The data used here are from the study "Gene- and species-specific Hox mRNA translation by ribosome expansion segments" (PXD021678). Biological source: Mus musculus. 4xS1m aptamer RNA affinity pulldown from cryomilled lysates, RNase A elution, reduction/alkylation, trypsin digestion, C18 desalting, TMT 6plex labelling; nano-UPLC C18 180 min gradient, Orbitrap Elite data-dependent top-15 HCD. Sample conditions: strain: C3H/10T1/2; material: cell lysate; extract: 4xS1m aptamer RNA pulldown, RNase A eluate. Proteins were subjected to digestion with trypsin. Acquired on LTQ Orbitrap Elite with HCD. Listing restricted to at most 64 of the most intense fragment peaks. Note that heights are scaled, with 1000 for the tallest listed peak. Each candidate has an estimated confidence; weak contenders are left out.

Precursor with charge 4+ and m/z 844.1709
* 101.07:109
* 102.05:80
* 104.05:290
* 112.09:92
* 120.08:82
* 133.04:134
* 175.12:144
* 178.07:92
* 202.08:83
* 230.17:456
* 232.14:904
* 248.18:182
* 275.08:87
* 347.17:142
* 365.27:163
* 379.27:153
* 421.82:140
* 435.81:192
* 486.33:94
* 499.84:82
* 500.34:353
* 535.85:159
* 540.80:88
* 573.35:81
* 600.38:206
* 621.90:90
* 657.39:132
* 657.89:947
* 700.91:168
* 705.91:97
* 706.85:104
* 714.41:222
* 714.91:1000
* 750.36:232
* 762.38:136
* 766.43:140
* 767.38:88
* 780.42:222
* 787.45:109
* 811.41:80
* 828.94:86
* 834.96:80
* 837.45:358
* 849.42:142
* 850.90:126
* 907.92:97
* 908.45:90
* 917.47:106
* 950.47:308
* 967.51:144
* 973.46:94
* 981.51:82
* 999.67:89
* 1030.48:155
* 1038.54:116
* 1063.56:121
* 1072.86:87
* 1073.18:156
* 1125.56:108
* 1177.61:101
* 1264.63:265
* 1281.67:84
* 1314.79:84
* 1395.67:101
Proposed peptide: [TMT6plex]-GK[TMT6plex]LIEAEDNMNC[Carbamidomethyl]QMSNITVTYRDGR
Confidence: 99%
Error: -2.5 ppm
Backbone bonds with an ion: 18 of 24
From protein: Small nuclear ribonucleoprotein Sm D3 (Snrpd3, P62320)
Protein positions: 30-54
Peak assignments: immonium Q (101.07), immonium E (102.05), immonium M (104.05), immonium R-17 (112.09), immonium C(cam) (133.04), y_1 (175.12), internal SN (202.08), tag ion (230.17), y_2 (232.14), internal NC[Carbamidomethyl] (275.08), y_3 (347.17), b_3^2 (379.27), b_4^2 (435.81), b_5^2 (500.34), b_6^2 (535.85), y_9^2 (540.80), b_7^2 (600.38), b_8^2 (657.89), b_9-18^2 (705.91), y_12^2 (706.85), b_9^2 (714.91), y_6-17 (750.36), y_13-17^2 (762.38), y_6 (767.38), b_10^2 (780.42), b_11-17^2 (828.94), b_11^2 (837.45), y_7-17 (849.42), y_14^2 (850.90), y_15^2 (907.92), b_12^2 (917.47), y_8-17 (950.47), y_8 (967.51), b_13^2 (981.51), b_5 (999.67), y_17^2 (1030.48), y_9-17 (1063.56), y_10-17 (1177.61), y_11-17 (1264.63), y_11 (1281.67), b_8 (1314.79), y_12-17 (1395.67)